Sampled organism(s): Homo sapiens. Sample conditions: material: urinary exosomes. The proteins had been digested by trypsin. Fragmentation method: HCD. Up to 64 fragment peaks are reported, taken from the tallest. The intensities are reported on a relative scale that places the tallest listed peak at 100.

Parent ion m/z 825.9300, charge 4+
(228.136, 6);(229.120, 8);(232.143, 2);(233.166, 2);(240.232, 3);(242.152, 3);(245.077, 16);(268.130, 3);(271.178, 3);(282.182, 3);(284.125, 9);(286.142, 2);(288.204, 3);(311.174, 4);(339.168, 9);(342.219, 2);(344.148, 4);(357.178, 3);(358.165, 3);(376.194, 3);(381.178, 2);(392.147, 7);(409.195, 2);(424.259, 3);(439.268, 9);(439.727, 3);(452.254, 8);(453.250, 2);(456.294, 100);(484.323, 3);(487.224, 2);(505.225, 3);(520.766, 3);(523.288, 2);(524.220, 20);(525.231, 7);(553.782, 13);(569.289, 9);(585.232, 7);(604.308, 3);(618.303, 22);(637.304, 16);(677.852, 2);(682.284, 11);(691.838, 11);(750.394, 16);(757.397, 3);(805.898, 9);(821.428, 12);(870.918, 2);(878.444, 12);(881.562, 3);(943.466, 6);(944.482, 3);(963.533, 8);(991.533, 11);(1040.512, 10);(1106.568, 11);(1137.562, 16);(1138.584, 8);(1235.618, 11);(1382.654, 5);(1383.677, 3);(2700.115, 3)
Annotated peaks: y2 at 288.204, y4 at 456.294, y6 at 757.397, y8 at 943.466, y9 at 1040.512, y9^2 at 520.766, y10 at 1137.562, y10^2 at 569.289, b3 at 409.195, b4 at 524.220, b5 at 637.304, b6 at 750.394, b7 at 821.428, b8 at 878.444, b8^2 at 439.727, b9 at 991.533, b10 at 1106.568, b10^2 at 553.782, b11 at 1235.618, b11^2 at 618.303, b12 at 1382.654, b12^2 at 691.838, b14^2 at 805.898, y2-NH3 at 271.178, y3-NH3 at 342.219, y4-NH3 at 439.268, a9 at 963.533, int. DL at 229.120, int. IAG at 242.152, int. DE at 245.077, int. PAI at 282.182, int. PGE at 284.125, int. GID at 286.142, int. DEV at 344.148, int. AGID at 357.178, int. PPGE at 381.178, int. DEF at 392.147, int. PGEWD at 585.232, int. PPGEWD at 682.284
Candidate sequences:
1. DRHDLIAGIDEFLDEVIVLPPGEWDPAIR (0.99)
Chemical formula: C150H230N38O46
Theoretical neutral mass: 3299.6826 Da
Mass error: +2.5 ppm
Bonds covered: 17 of 28
Organism: Homo sapiens
Observed mass: 3299.691 Da
Residues the ladder does not order: D1-H3, L13-D14, E15-L19, G22-E23, W24-D25, P26-A27, I28-R29